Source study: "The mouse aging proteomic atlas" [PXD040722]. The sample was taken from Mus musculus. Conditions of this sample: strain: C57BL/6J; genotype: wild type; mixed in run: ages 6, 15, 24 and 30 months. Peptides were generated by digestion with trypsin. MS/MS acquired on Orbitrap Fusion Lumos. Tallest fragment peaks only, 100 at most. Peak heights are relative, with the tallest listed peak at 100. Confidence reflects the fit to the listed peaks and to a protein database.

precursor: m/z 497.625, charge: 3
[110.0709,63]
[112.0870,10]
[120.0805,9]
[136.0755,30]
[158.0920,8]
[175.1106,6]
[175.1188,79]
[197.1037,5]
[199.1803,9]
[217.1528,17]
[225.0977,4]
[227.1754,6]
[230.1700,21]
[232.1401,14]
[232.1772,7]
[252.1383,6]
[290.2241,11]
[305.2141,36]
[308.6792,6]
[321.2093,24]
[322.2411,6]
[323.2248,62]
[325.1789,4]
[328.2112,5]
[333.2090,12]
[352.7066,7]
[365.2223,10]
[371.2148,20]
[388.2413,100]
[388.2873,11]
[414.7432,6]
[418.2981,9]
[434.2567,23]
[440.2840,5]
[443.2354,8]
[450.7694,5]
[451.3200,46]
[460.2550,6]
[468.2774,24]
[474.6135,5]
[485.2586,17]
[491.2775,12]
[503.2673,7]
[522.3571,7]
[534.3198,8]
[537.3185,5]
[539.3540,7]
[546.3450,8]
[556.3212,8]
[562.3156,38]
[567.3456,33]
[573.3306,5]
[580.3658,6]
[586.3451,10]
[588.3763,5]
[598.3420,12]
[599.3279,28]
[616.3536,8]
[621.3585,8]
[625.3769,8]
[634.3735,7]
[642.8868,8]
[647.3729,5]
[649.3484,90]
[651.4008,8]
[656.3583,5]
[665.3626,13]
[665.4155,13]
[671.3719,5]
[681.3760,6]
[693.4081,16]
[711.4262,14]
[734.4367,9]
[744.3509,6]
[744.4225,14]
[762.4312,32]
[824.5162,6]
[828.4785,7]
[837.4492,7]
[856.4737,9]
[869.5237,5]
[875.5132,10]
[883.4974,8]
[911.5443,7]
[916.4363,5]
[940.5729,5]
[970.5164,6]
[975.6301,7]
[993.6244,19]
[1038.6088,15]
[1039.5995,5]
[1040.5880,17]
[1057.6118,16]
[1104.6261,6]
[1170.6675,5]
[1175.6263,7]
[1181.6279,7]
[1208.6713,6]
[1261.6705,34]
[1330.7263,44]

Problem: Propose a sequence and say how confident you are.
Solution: (tmtpro)-EGASILLDGRR [0.99]

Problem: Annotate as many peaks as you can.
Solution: 112.0870: immonium R-NH3 | 158.0920: y1-NH3+ | 175.1188: y1+ | 252.1383: y4++ | 305.2141: whole tag | 308.6792: y5++ | 365.2223: y6++ | 371.2148: y3-NH3+ | 388.2413: y3+ | 434.2567: b1+ | 485.2586: y4-H2O+ | 491.2775: b2+ | 503.2673: y4+ | 534.3198: a3+ | 562.3156: b3+ | 598.3420: y5-H2O+ | 599.3279: y5-NH3+ | 616.3536: y5+ | 649.3484: b4+ | 711.4262: y6-H2O+ | 734.4367: a5+ | 744.4225: b5-H2O+ | 762.4312: b5+ | 824.5162: y7-H2O+ | 875.5132: b6+ | 911.5443: y8-H2O+ | 1039.5995: y10-H2O+ | 1040.5880: y10-NH3+ | 1057.6118: y10+

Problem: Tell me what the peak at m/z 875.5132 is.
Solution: The peak at m/z 875.5132 comes from b6+, that is, the first 6 residues (EGASIL), charge 1+.

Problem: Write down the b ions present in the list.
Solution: b1, b2, b3, b4, b5 and b6.

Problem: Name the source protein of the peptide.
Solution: Methylmalonate-semialdehyde/malonate-semialdehyde dehydrogenase [acylating], mitochondrial (Aldh6a1, Q9EQ20), residues 377 to 387.